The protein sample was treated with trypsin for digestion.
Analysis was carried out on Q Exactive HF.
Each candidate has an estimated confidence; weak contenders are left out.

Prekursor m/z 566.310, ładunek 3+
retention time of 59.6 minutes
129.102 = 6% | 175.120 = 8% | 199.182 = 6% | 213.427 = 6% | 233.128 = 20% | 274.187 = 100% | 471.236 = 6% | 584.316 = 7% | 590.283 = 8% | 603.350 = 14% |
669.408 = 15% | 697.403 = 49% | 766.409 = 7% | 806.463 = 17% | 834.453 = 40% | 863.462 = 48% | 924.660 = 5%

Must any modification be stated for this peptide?
No.

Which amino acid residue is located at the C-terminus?
Arginine, symbol R.

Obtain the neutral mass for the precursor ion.
The calculation (m/z − 1.00728) × 3 returns 1695.908 Da.

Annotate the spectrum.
[(175.120, "y1"), (274.187, "y2"), (471.236, "b4"), (584.316, "b5"), (590.283, "int. PYTLD"), (603.350, "y5"), (669.408, "a6"), (697.403, "b6"), (766.409, "y6"), (806.463, "a7"), (834.453, "b7"), (863.462, "y7")]

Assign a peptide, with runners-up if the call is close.
RANEILHPYTLDVR, probability 99%

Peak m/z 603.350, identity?
The ion at m/z 603.350 is y5, corresponding to the last 5 residues (TLDVR), charge 1+.

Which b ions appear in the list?
b4, b5, b6 and b7.

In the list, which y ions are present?
y1, y2, y5, y6 and y7.